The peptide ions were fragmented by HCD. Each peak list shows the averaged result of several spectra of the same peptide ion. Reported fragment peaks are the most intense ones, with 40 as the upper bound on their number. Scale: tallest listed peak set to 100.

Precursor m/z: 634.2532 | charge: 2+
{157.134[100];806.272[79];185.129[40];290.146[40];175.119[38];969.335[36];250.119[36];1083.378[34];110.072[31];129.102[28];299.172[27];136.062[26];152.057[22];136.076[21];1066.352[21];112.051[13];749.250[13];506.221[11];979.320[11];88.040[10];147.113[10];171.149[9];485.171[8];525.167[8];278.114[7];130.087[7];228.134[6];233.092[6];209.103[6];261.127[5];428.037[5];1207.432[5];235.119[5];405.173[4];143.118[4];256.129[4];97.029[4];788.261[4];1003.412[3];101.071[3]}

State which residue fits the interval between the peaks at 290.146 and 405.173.
The difference is 115.027, which corresponds to aspartate (D), residue mass 115.027.

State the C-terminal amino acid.
Arginine, symbol R.

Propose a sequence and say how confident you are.
- AINYGY[Phospho]TDDR, probability 99%

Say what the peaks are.
88.040 immonium D | 136.076 immonium Y | 157.134 a2 | 175.119 y1 | 185.129 b2 | 228.134 internal IN | 250.119 internal NY-CO | 278.114 internal NY | 290.146 y2 | 299.172 b3 | 405.173 y3 | 485.171 y7^2 | 506.221 y4 | 749.250 y5 | 788.261 y6-H2O | 806.272 y6 | 969.335 y7 | 1066.352 y8-NH3 | 1083.378 y8

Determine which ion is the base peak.
The annotation at m/z 157.134 is a2, which stands for the first 2 residues (AI), charge 1+, minus CO.